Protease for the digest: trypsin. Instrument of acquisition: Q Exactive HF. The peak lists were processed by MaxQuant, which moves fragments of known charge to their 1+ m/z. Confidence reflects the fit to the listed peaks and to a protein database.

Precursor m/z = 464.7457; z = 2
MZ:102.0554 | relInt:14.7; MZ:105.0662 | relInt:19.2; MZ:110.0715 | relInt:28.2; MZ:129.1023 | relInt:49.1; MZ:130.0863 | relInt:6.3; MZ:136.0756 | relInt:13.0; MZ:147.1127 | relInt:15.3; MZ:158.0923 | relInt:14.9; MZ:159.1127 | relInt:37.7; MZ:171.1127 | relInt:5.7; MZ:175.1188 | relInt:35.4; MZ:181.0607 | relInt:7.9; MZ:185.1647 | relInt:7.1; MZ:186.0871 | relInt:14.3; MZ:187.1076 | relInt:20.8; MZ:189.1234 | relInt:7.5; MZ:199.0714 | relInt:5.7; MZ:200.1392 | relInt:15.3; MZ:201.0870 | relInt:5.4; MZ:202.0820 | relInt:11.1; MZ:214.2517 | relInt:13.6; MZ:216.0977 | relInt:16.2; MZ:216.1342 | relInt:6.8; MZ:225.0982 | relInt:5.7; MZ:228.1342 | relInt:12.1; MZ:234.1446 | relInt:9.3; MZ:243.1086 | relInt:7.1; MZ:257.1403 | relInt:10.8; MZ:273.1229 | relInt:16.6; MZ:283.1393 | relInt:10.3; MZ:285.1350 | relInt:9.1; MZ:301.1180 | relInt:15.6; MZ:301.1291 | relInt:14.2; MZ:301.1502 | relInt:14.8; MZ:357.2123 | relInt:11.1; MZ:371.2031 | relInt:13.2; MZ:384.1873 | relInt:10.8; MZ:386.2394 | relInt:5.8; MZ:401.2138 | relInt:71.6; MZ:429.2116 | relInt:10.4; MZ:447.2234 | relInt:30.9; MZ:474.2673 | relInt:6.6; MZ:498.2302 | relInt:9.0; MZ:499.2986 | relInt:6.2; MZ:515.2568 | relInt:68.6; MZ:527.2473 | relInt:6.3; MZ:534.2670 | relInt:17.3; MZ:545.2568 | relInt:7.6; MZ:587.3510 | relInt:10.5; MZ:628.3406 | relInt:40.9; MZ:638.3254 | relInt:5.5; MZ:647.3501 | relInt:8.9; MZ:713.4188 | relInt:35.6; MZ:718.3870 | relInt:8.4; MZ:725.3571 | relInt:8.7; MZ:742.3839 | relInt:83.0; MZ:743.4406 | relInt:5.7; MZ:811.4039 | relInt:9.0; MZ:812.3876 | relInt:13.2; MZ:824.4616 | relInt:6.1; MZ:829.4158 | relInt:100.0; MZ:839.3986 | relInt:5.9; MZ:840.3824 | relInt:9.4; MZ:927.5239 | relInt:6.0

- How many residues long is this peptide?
  8 residues long.

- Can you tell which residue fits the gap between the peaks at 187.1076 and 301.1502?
  The match is asparagine (N): gap 114.0426, residue mass 114.0429.

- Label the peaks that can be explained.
  y1 +R = 175.1188, y3 +PE = 401.2138, y4 +N = 515.2568, y5 +L = 628.3406, y6 +N = 742.3839, y7 +S = 829.4158, b2 +VS = 187.1076, b3 +N = 301.1502, y1-NH3 = 158.0923, y3-NH3 = 384.1873, y4-NH3 = 498.2302, y6-NH3 = 725.3571, y7-H2O = 811.4039, y7-NH3 = 812.3876, b3-H2O = 283.1393, a2 = 159.1127, NL-CO internal = 200.1392, SN internal = 202.0820, NL internal = 228.1342, SNLN internal = 429.2116, immonium E = 102.0554

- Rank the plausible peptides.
    VSNLNPER (confidence 99%)